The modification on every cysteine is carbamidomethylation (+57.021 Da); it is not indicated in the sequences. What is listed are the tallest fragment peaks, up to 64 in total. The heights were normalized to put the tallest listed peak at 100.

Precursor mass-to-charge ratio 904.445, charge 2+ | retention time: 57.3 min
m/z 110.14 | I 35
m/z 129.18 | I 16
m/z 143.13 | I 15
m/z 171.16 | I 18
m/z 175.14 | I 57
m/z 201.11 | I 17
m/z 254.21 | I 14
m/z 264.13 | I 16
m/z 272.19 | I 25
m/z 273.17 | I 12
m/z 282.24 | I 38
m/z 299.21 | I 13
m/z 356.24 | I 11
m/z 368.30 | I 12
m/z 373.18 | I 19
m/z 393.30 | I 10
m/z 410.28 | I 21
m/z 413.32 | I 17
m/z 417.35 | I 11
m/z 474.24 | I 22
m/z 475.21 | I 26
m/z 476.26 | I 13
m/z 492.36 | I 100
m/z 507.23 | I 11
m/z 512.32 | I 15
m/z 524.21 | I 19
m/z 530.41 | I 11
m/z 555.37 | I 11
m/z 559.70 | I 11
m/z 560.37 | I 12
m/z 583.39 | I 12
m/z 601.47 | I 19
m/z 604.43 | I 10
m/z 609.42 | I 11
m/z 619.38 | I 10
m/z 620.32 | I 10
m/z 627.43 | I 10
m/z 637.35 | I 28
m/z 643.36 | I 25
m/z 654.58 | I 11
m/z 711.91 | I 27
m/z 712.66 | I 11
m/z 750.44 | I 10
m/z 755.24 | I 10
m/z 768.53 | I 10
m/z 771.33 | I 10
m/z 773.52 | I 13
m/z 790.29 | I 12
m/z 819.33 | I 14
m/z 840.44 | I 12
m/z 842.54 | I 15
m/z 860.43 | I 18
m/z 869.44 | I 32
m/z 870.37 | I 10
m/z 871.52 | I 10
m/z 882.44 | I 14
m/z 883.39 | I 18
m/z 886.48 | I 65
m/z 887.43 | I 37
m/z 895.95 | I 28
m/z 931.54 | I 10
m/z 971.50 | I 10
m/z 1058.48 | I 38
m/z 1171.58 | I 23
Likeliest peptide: SGHQNLLSEAQPELER
Probability correct: 99%
Chemical formula: C75H122N24O28 | Bond coverage: 11 of 15
Peak labels:
m/z 110.14 | I 35 | ion imm H
m/z 129.18 | I 16 | ion ?
m/z 143.13 | I 15 | ion ?
m/z 171.16 | I 18 | ion ?
m/z 175.14 | I 57 | ion y1
m/z 201.11 | I 17 | ion ?
m/z 254.21 | I 14 | ion a3
m/z 264.13 | I 16 | ion b3-H2O
m/z 272.19 | I 25 | ion ?
m/z 273.17 | I 12 | ion ?
m/z 282.24 | I 38 | ion b3
m/z 299.21 | I 13 | ion ?
m/z 356.24 | I 11 | ion ?
m/z 368.30 | I 12 | ion ?
m/z 373.18 | I 19 | ion ?
m/z 393.30 | I 10 | ion ?
m/z 410.28 | I 21 | ion b4
m/z 413.32 | I 17 | ion ?
m/z 417.35 | I 11 | ion y3
m/z 474.24 | I 22 | ion ?
m/z 475.21 | I 26 | ion ?
m/z 476.26 | I 13 | ion ?
m/z 492.36 | I 100 | ion ?
m/z 507.23 | I 11 | ion b5-NH3
m/z 512.32 | I 15 | ion ?
m/z 524.21 | I 19 | ion b5
m/z 530.41 | I 11 | ion ?
m/z 555.37 | I 11 | ion ?
m/z 559.70 | I 11 | ion ?
m/z 560.37 | I 12 | ion ?
m/z 583.39 | I 12 | ion ?
m/z 601.47 | I 19 | ion ?
m/z 604.43 | I 10 | ion ?
m/z 609.42 | I 11 | ion a6
m/z 619.38 | I 10 | ion b6-H2O
m/z 620.32 | I 10 | ion ?
m/z 627.43 | I 10 | ion ?
m/z 637.35 | I 28 | ion b6
m/z 643.36 | I 25 | ion y5
m/z 654.58 | I 11 | ion ?
m/z 711.91 | I 27 | ion ?
m/z 712.66 | I 11 | ion ?
m/z 750.44 | I 10 | ion b7
m/z 755.24 | I 10 | ion ?
m/z 768.53 | I 10 | ion ?
m/z 771.33 | I 10 | ion y6
m/z 773.52 | I 13 | ion ?
m/z 790.29 | I 12 | ion ?
m/z 819.33 | I 14 | ion ?
m/z 840.44 | I 12 | ion ?
m/z 842.54 | I 15 | ion y7
m/z 860.43 | I 18 | ion ?
m/z 869.44 | I 32 | ion ?
m/z 870.37 | I 10 | ion ?
m/z 871.52 | I 10 | ion ?
m/z 882.44 | I 14 | ion ?
m/z 883.39 | I 18 | ion ?
m/z 886.48 | I 65 | ion ?
m/z 887.43 | I 37 | ion ?
m/z 895.95 | I 28 | ion ?
m/z 931.54 | I 10 | ion ?
m/z 971.50 | I 10 | ion y8
m/z 1058.48 | I 38 | ion y9
m/z 1171.58 | I 23 | ion y10

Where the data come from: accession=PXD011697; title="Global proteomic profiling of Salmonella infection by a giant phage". Experimental condition: organism: Salmonella enterica serovar Typhimurium; material: cells; medium: M9CA medium with glucose. Protease for the digest: trypsin. The mass spectrometer used for acquisition was Orbitrap Fusion Lumos. The fragment scans are low resolution (about ±0.5 m/z).